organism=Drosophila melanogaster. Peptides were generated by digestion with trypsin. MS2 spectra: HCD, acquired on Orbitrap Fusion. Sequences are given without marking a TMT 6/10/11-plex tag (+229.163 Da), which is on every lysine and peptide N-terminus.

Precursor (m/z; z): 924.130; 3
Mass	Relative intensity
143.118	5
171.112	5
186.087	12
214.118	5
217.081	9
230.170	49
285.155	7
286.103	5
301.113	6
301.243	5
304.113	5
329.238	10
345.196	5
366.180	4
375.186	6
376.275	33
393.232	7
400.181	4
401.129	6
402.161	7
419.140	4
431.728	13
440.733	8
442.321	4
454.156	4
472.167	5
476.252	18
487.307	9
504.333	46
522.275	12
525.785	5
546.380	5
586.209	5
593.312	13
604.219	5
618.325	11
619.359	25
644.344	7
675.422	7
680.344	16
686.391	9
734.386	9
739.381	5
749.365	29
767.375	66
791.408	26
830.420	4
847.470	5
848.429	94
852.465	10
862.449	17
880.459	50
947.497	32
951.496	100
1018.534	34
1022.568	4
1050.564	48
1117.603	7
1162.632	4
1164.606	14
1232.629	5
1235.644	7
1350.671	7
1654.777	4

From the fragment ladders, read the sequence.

In neutral form, the 3+ precursor at m/z 924.130 has a mass of 2769.368 Da.

The y ions, taken from the C-terminus, build up from water plus a proton (19.018):
y1 376.275: +357.257 = K(+229.16)
y2 504.333: +128.058 = Q
y3 619.359: +115.026 = D
y4 734.386: +115.027 = D
y5 791.408: +57.022 = G
y6 848.429: +57.021 = G
y7 947.497: +99.068 = V
y8 1018.534: +71.037 = A
y9 1117.603: +99.069 = V
y10 1232.629: +115.026 = D
Whole peptide (MH+) minus the last y ion: 1537.75 = a gap, left open

b fragments, read from the N-terminus, starting with one proton (1.007):
b1 393.232: +392.225 = Y with the terminal +229.16
b2 522.275: +129.043 = E
b3 593.312: +71.037 = A
b4 680.344: +87.032 = S
b5 767.375: +87.031 = S
b6 880.459: +113.084 = L/I
b7 951.496: +71.037 = A
b8 1050.564: +99.068 = V
b9 1164.606: +114.042 = N
b10 1235.644: +71.038 = A
b11 1350.671: +115.027 = D

Given the precursor mass, the b ion at 1350.671 and the y ion at 1232.629 break bonds that are 188.08 apart: tentatively S + T, order unknown

Together the steps give YEASSLAVNAD[gap 188.08]DVAVGGDDQK, with each open stretch written as its mass. Leu and Ile weigh the same, so both are written L.

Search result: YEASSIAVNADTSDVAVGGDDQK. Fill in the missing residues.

Gap 188.08 -> TS (188.080)
Calculated mass 2769.371 Da; observed 2769.368 Da.

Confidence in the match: 0.99
Marked peaks: [(143.118, "int(AV-CO)"), (171.112, "int(AV)"), (186.087, "int(NA)"), (214.118, "int(VN)"), (217.081, "int(DT)"), (230.170, "cleaved tag"), (285.155, "int(AVN)"), (286.103, "int(DTS-H2O)"), (301.113, "int(NAD)"), (304.113, "int(DTS)"), (376.275, "y1"), (393.232, "b1"), (400.181, "int(VNAD)"), (402.161, "int(NADT)"), (419.140, "int(DTSD)"), (487.307, "y2-NH3"), (504.333, "y2"), (522.275, "b2"), (593.312, "b3"), (619.359, "y3"), (680.344, "b4"), (734.386, "y4"), (739.381, "a5"), (749.365, "b5-H2O"), (767.375, "b5"), (791.408, "y5"), (830.420, "y6-H2O"), (848.429, "y6"), (852.465, "a6"), (862.449, "b6-H2O"), (880.459, "b6"), (947.497, "y7"), (951.496, "b7"), (1018.534, "y8"), (1022.568, "a8"), (1050.564, "b8"), (1117.603, "y9"), (1164.606, "b9"), (1232.629, "y10"), (1235.644, "b10"), (1350.671, "b11")]